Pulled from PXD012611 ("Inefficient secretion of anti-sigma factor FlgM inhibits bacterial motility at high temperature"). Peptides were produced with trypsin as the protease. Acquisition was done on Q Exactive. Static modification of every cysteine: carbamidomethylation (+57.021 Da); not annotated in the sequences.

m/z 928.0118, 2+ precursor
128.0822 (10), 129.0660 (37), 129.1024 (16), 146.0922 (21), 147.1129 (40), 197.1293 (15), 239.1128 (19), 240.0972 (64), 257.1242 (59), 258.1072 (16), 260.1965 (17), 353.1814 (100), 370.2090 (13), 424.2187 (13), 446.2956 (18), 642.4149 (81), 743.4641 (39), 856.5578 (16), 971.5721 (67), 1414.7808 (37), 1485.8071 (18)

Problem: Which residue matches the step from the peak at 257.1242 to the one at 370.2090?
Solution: The distance between the peaks is 113.0848, which fits the residue mass of leucine or isoleucine (L/I), 113.0841.

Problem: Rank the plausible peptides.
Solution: QQLATDNIDITPVSVIK
Confidence: 99%

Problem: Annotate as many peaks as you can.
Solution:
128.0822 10 unknown
129.0660 37 unknown
129.1024 16 y1-H2O
146.0922 21 unknown
147.1129 40 y1
197.1293 15 int PV
239.1128 19 b2-H2O
240.0972 64 b2-NH3
257.1242 59 b2
258.1072 16 unknown
260.1965 17 y2
353.1814 100 b3-NH3
370.2090 13 b3
424.2187 13 b4-NH3
446.2956 18 y4
642.4149 81 y6
743.4641 39 y7
856.5578 16 y8
971.5721 67 y9
1414.7808 37 y13
1485.8071 18 y14

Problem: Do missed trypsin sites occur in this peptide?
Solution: No site was missed.